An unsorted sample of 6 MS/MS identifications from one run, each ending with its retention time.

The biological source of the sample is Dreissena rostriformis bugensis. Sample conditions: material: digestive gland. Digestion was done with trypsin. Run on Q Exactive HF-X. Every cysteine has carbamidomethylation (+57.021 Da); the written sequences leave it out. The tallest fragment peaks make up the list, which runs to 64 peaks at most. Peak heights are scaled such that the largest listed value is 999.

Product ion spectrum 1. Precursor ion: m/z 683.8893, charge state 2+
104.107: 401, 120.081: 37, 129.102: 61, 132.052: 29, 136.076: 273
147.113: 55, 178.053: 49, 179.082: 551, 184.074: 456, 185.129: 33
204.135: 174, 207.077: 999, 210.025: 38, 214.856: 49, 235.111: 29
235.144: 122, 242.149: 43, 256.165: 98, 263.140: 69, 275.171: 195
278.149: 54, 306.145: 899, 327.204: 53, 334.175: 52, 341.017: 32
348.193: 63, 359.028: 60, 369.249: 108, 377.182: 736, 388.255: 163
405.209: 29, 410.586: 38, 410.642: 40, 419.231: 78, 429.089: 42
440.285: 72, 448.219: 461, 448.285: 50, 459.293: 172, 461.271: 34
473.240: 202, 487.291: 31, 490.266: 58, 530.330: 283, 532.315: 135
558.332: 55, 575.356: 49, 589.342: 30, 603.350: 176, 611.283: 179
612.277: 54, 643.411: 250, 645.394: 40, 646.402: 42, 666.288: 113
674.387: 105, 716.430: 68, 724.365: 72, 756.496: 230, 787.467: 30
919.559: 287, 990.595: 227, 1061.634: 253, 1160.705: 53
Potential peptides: {"[Carbamyl]-YVAAYLLAALAGK": "90%"}
Assigned peaks: y1-H2O = 129.10, imm Y = 136.08, y1 = 147.11, a1 = 179.08, internal LA = 185.13, y2 = 204.14, b1 = 207.08, internal VAA = 242.15, internal LAA = 256.17, y3 = 275.17, a2 = 278.15, b2 = 306.15, internal AALA = 327.20, internal AYL = 348.19, internal LLAA = 369.25, b3 = 377.18, y4 = 388.26, internal AAYL = 419.23, b4 = 448.22, y5 = 459.29, y10-NH3++ = 487.29, y6 = 530.33, b5 = 611.28, y7 = 643.41, b6 = 724.37, y8 = 756.50, y9 = 919.56, y10 = 990.60, y11 = 1061.63, y12 = 1160.71
Eluted at 186.7 min

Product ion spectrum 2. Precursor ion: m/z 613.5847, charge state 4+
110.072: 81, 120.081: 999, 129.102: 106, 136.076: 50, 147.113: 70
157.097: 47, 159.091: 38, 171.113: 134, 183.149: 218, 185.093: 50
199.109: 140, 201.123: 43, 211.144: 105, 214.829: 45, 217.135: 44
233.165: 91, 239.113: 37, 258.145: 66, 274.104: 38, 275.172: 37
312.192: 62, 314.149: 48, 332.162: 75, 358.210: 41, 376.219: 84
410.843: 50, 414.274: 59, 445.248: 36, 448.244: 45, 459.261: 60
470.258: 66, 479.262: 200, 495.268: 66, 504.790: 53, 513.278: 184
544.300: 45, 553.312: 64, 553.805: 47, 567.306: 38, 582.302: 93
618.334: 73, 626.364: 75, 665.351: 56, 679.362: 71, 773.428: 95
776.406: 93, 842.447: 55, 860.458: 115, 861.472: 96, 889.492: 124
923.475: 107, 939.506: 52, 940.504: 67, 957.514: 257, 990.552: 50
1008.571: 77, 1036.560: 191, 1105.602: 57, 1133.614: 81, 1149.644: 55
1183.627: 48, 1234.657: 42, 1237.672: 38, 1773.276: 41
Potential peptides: {"TPIFFIRDPFLFPSFIHTQK": "99%"}
Assigned peaks: imm H = 110.07, imm F = 120.08, y1-H2O = 129.10, y1 = 147.11, internal PS-CO = 157.10, a2 = 171.11, internal PI-CO = 183.15, internal PS = 185.09, b2 = 199.11, internal PI = 211.14, internal HT = 239.11, y2-NH3 = 258.15, y2 = 275.17, b3 = 312.19, internal FPS-H2O = 314.15, internal FPS = 332.16, y3-H2O = 358.21, y3 = 376.22, internal LFPS = 445.25, b4 = 459.26, y8-H2O++ = 470.26, y8++ = 479.26, y4-H2O = 495.27, y4 = 513.28, b9++ = 544.30, internal PSFIH = 582.30, y5 = 626.36, y6 = 773.43, y7-H2O = 842.45, y7 = 860.46, y8-H2O = 939.51, y8 = 957.51, b8 = 990.55, b10 = 1234.66
Eluted at 151.0 min

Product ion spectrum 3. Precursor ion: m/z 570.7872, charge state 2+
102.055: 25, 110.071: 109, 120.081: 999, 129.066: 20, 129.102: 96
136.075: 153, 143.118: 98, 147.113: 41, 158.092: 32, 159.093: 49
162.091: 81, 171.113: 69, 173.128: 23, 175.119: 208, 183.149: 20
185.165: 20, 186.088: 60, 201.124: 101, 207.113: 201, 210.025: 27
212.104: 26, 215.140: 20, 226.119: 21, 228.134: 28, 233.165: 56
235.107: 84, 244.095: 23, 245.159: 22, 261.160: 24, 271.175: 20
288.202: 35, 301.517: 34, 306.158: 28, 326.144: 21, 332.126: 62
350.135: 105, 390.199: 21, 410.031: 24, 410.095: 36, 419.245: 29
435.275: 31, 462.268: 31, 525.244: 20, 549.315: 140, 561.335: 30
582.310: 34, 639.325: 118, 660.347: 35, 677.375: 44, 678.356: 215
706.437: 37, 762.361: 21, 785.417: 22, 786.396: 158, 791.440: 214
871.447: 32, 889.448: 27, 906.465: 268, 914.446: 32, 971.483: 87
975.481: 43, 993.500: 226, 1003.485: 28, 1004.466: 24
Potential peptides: {"FSDLENFIR": "99%"}
Assigned peaks: imm E = 102.06, imm F = 120.08, y1-NH3 = 158.09, y1 = 175.12, a2 = 207.11, internal FI-CO = 233.17, b2 = 235.11, internal EN = 244.10, internal FI = 261.16, y2-NH3 = 271.18, y2 = 288.20, b3-H2O = 332.13, b3 = 350.14, y3 = 435.28, y4 = 549.32, y5-H2O = 660.35, y5 = 678.36, y6 = 791.44, y7-NH3 = 889.45, y7 = 906.47, y8-H2O = 975.48, y8 = 993.50
Eluted at 105.5 min

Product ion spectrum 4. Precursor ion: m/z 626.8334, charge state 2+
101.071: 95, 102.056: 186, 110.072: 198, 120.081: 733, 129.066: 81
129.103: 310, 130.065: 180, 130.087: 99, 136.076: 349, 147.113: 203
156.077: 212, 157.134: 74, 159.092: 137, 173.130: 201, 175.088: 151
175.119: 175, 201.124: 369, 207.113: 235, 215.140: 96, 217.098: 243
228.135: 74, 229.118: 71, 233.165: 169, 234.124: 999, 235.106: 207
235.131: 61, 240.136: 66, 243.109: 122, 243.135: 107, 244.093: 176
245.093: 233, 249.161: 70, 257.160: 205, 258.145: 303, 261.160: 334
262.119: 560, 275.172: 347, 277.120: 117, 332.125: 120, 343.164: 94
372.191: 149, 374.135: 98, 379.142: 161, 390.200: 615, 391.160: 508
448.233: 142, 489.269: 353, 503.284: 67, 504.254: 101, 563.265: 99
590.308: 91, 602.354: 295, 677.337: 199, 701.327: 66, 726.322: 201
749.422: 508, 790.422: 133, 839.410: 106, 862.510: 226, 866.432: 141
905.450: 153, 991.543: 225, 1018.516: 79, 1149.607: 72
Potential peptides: {"NFEIFLVDQK": "99%"}
Assigned peaks: imm Q = 101.07, imm E = 102.06, imm F = 120.08, y1-H2O = 129.10, y1-NH3 = 130.09, y1 = 147.11, internal EI-CO = 215.14, internal IF-CO = 233.17, a2 = 234.12, internal EI = 243.14, internal DQ = 244.09, b2-NH3 = 245.09, y2-H2O = 257.16, y2-NH3 = 258.15, internal IF = 261.16, b2 = 262.12, y2 = 275.17, internal FE = 277.12, internal VDQ = 343.16, y3-H2O = 372.19, b3-NH3 = 374.14, y3 = 390.20, b3 = 391.16, y4 = 489.27, y5 = 602.35, y6 = 749.42, y7 = 862.51, y8 = 991.54
Eluted at 118.2 min

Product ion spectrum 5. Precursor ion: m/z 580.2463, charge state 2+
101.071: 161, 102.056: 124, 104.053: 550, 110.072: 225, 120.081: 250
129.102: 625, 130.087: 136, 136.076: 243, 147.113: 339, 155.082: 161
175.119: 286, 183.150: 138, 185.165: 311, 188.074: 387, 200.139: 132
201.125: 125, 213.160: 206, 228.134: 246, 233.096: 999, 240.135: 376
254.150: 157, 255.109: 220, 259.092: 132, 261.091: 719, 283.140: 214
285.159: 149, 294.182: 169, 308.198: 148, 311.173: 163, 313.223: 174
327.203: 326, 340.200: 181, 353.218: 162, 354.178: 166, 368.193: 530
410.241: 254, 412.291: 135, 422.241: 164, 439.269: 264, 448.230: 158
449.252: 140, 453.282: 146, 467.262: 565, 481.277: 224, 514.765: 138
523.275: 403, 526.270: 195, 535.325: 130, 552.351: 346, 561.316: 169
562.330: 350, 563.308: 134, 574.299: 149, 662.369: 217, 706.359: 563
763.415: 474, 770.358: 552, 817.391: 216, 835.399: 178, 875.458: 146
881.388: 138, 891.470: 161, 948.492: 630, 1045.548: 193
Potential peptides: {"MEEPM[Oxidation]TMFK": "85%", "MEEP[Oxidation]MTMFK": "10%"}
Same sequence; the site is what is uncertain.
Assigned peaks (best match): imm E = 102.06, imm M = 104.05, imm F = 120.08, y1-H2O = 129.10, y1-NH3 = 130.09, y1 = 147.11, a2 = 233.10, b2 = 261.09, y2 = 294.18, y4 = 526.27, y6-CH4SO = 706.36, y6 = 770.36, y7-CH4SO = 835.40, y7-H2O = 881.39
Eluted at 70.8 min

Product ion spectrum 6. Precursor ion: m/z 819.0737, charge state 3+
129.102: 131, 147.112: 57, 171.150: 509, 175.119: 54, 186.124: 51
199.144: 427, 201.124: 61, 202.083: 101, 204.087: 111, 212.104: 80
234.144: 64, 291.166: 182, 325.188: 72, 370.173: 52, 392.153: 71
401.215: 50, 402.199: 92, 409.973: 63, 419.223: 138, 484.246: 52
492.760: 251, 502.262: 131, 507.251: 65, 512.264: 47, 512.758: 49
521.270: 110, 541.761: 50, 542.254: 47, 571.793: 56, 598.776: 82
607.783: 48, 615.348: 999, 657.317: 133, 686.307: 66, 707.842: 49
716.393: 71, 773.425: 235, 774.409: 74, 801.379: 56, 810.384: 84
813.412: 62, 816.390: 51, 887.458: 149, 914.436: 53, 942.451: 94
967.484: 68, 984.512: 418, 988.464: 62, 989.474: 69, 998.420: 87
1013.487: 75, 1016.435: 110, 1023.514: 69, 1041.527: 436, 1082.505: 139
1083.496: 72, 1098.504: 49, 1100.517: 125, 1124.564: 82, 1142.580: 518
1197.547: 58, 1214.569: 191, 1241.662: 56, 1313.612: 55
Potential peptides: {"VVEGEKGNEASNVTGPNGTPVQGSK": "99%"}
Assigned peaks: y1-H2O = 129.10, y1 = 147.11, a2 = 171.15, internal KG = 186.12, b2 = 199.14, internal VT = 201.12, internal SN = 202.08, internal PN = 212.10, y2 = 234.14, y3 = 291.17, internal PVQ = 325.19, internal TGPN = 370.17, y4-H2O = 401.22, y4-NH3 = 402.20, y4 = 419.22, y10-NH3++ = 484.25, y10++ = 492.76, b10++ = 507.25, y11-H2O++ = 512.26, y11-NH3++ = 512.76, y11++ = 521.27, b11-H2O++ = 541.76, b11-NH3++ = 542.25, y12++ = 571.79, b12-H2O++ = 598.78, b12++ = 607.78, y6 = 615.35, b13++ = 657.32, b14++ = 707.84, y7 = 716.39, y8 = 773.43, b8 = 813.41, y9 = 887.46, b9 = 942.45, y10-NH3 = 967.48, y10 = 984.51, b10 = 1013.49, y11-H2O = 1023.51, y11 = 1041.53, b11-H2O = 1082.51, b11-NH3 = 1083.50, b11 = 1100.52, y12-H2O = 1124.56, y12 = 1142.58, b12-NH3 = 1197.55, b12 = 1214.57, y13 = 1241.66
Eluted at 46.4 min